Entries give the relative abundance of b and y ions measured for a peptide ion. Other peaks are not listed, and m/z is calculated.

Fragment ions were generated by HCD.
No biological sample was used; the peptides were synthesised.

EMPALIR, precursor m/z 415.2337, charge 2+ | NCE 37
569.377:100.0 = y5
472.324:91.1 = y4
401.287:41.4 = y3
175.119:38.3 = y1
285.192:21.0 = y5²⁺
288.203:13.5 = y2
261.090:1.4 = b2
700.417:0.5 = y6

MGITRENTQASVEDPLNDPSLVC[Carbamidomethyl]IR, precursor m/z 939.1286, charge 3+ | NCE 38
844.471:100.0 = y7
175.119:18.8 = y1
448.234:14.7 = y3
1283.678:12.5 = y11
1532.701:9.9 = b14
1073.541:9.4 = y9
747.418:6.9 = y6
959.498:6.5 = y8
547.302:6.1 = y4
802.388:5.8 = b7
903.435:5.4 = b8
189.069:5.1 = b2
288.203:4.8 = y2
660.386:4.6 = y5
1102.531:4.0 = b10
1186.625:3.9 = y10
559.302:3.8 = b5
1417.674:3.7 = b13
1189.563:3.6 = b11
688.345:3.0 = b6
551.769:2.9 = b10²⁺
452.221:2.8 = b8²⁺
516.251:2.7 = b9²⁺
642.342:2.6 = y11²⁺
422.739:2.5 = y7²⁺
302.153:2.2 = b3

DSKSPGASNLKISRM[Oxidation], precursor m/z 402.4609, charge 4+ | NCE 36
522.270:100.0 = y4
418.193:89.2 = b4
546.795:84.2 = y10²⁺
482.766:79.0 = y8²⁺
409.186:67.8 = y3
650.365:48.6 = y5
518.284:47.7 = y9²⁺
595.322:40.0 = y11²⁺
331.161:30.4 = b3
397.217:25.2 = y11³⁺
439.250:23.1 = y7²⁺
382.228:23.1 = y6²⁺
638.838:20.5 = y12²⁺
166.053:19.6 = y1
325.686:16.1 = y5²⁺
572.267:15.0 = b6
203.066:14.3 = b2
763.449:10.6 = y6
286.637:6.6 = b6²⁺
322.154:6.2 = y2
322.156:6.2 = b7²⁺
468.926:5.2 = y13³⁺
497.936:5.0 = y14³⁺
964.524:4.5 = y8
877.492:3.7 = y7
721.392:3.6 = b14²⁺
261.639:2.9 = y4²⁺
205.097:2.3 = y3²⁺
209.600:1.8 = b4²⁺

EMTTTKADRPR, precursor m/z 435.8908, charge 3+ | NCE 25
523.291:100.0 = y9²⁺
472.767:35.3 = y8²⁺
422.243:22.1 = y7²⁺
588.811:21.5 = y10²⁺
214.640:6.3 = y3²⁺
371.720:6.3 = y6²⁺
261.090:4.4 = b2
428.273:4.0 = y3
307.672:1.8 = y5²⁺
175.119:1.7 = y1

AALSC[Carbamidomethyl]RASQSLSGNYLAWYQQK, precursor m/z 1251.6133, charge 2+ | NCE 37
566.293:100.0 = y4
275.171:72.8 = y2
783.870:60.6 = b15²⁺
1145.573:59.4 = b11
945.457:53.6 = b9
1032.489:51.0 = b10
659.329:49.2 = b6
1403.670:43.6 = b14
702.338:42.5 = b14²⁺
147.113:41.4 = y1
752.373:35.7 = y5
1750.854:33.6 = b17
1232.605:31.6 = b12
823.410:31.5 = y6
730.366:29.6 = b7
403.230:28.6 = y3
817.398:22.6 = b8
1289.627:21.6 = b13
1679.817:20.1 = b16
1566.733:18.8 = b15
256.166:16.6 = b3
143.081:11.8 = b2

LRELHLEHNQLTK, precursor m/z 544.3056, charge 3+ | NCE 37
571.807:100.0 = b9²⁺
635.836:90.2 = b10²⁺
649.378:78.2 = b5
325.193:50.8 = b5²⁺
514.785:43.4 = b8²⁺
891.505:40.8 = b7
248.160:39.9 = y2
147.113:39.9 = y1
512.319:36.2 = b4
740.405:23.6 = y6
603.346:21.3 = y5
762.462:20.6 = b6
370.706:18.2 = y6²⁺
399.235:17.0 = b3
446.256:16.8 = b7²⁺
869.448:16.6 = y7
381.735:11.9 = b6²⁺
491.769:10.8 = y8²⁺
692.378:9.6 = b11²⁺
361.245:8.2 = y3
270.192:7.6 = b2
982.532:6.7 = y8
1028.564:6.3 = b8
489.303:5.0 = y4
435.227:3.2 = y7²⁺
1142.607:3.1 = b9
742.902:2.3 = b12²⁺
560.299:2.3 = y9²⁺
681.362:2.0 = y11²⁺
616.841:1.1 = y10²⁺

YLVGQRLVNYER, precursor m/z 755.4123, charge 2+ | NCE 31
175.119:100.0 = y1
1335.706:58.3 = b11
277.155:56.8 = b2
793.420:20.6 = y6
1043.600:19.0 = b9
581.268:15.9 = y4
929.557:15.1 = b8
680.336:14.3 = y5
467.225:12.6 = y3
617.339:8.6 = y10²⁺
717.404:7.6 = b6
1206.663:6.6 = b10
304.162:5.0 = y2
539.294:5.0 = y8²⁺

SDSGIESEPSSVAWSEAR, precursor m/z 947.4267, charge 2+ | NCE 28
1089.532:100.0 = y10
1305.607:29.1 = y12
1434.650:23.9 = y13
719.347:15.4 = y6
648.310:12.3 = y5
347.120:12.2 = b4
462.231:11.8 = y4
1218.575:11.5 = y11
460.204:9.8 = b5
589.246:7.5 = b6
818.416:4.9 = y7
905.448:4.6 = y8
545.270:4.2 = y10²⁺
676.278:3.7 = b7
805.321:3.5 = b8
175.119:2.3 = y1

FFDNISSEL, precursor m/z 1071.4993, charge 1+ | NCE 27
637.298:100.0 = b5
524.214:81.1 = b4
940.405:41.6 = b8
724.330:28.4 = b6
410.171:23.6 = b3
295.144:14.4 = b2
811.362:13.5 = b7
548.293:9.1 = y5

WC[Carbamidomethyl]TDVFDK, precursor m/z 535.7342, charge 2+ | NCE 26
724.351:100.0 = y6
884.382:81.5 = y7
147.113:32.0 = y1
347.117:30.6 = b2
409.208:23.5 = y3
623.304:23.2 = y5
508.277:17.2 = y4
262.140:13.5 = y2

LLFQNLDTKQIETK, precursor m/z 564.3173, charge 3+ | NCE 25
732.888:100.0 = y12²⁺
789.430:17.3 = y13²⁺
227.175:14.4 = b2
659.354:9.0 = y11²⁺
595.325:6.0 = y10²⁺
424.248:5.3 = y7²⁺
248.160:4.1 = y2
1189.642:1.6 = y10
962.515:1.5 = y8
618.346:1.3 = y5
847.488:1.2 = y7
374.244:0.8 = b3
844.456:0.8 = b7
147.113:0.7 = y1
377.203:0.7 = y3
481.761:0.7 = y8²⁺
538.303:0.6 = y9²⁺
1075.599:0.6 = y9
490.287:0.6 = y4
616.345:0.4 = b5
746.441:0.4 = y6
601.332:0.4 = b10²⁺
502.302:0.3 = b4
373.724:0.2 = y6²⁺
722.396:0.2 = b12²⁺
729.429:0.2 = b6
1201.658:0.1 = b10
1073.599:0.1 = b9
945.504:0.1 = b8

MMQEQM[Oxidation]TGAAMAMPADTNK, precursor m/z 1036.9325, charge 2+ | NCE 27
645.320:100.0 = y6
776.361:22.4 = y7
1278.582:19.7 = y13
1177.534:19.4 = y12
847.398:18.3 = y8
978.438:13.2 = y9
1049.475:12.5 = y10
1425.617:10.3 = y14
362.203:8.4 = y3
1297.504:7.6 = b12
1095.427:7.5 = b10
520.189:7.1 = b4
477.230:6.8 = y4
391.147:5.8 = b3
1428.545:5.6 = b13
1120.513:5.1 = y11
1553.676:4.7 = y15
548.267:4.0 = y5
261.156:4.0 = y2

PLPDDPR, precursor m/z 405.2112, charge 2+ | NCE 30
272.172:100.0 = y2
599.278:21.3 = y5
211.144:9.6 = b2
175.119:6.2 = y1
300.143:3.3 = y5²⁺
712.362:1.5 = y6
538.251:1.4 = b5
387.199:1.3 = y3
502.226:1.0 = y4

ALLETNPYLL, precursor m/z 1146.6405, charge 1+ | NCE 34
505.302:100.0 = y4
185.128:68.8 = b2
298.213:67.1 = b3
427.255:34.6 = b4
245.186:34.2 = y2
528.303:20.2 = b5
642.346:18.1 = b6
408.249:10.3 = y3
739.398:8.7 = b7
902.462:8.5 = b8
619.345:8.3 = y5
1015.546:2.3 = b9